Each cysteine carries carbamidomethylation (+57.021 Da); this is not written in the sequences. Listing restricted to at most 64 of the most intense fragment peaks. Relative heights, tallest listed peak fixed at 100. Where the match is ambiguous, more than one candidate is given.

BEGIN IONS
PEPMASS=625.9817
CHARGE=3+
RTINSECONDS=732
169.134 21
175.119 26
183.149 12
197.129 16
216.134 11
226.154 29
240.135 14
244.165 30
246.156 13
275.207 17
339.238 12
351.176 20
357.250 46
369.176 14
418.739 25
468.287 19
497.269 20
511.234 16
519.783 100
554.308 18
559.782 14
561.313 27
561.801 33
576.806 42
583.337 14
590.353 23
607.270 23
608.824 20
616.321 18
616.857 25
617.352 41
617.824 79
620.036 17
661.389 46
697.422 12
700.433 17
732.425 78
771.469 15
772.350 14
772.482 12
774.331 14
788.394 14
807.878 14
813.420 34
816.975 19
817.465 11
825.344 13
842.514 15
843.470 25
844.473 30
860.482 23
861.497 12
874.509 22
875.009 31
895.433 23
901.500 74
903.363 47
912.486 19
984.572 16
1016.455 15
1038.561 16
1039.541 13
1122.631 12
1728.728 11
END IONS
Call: SKEENGEELQAASEVKK (prob. 99%)
Calculated monoisotopic mass: 1874.9222 Da
Precursor mass error: +0.6 ppm
From protein: Nucleolar protein 56-like (LOC107763939, A0AC58TBR4)
Residues: 519-535
Neutral mass: 1874.923 Da
Order not fixed by the main ion series: S1-K2, E3-G6, S13-V15
Annotation: y7 (732.425), b8 (903.363), y3-NH3 (357.250), y6 (661.389), y8-NH3 (843.470), y8 (860.482), y5 (590.353), y11(2+) (616.321), y2 (275.207), b9 (1016.455), b7 (774.331), b2 (216.134)

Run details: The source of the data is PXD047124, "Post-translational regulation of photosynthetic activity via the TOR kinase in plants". The sample analysed here came from Nicotiana benthamiana. Conditions of this sample: material: leaf; treatment: vehicle (DMSO). Protease used: trypsin. The peptide ions were fragmented by HCD; the mass spectrometer was Q Exactive.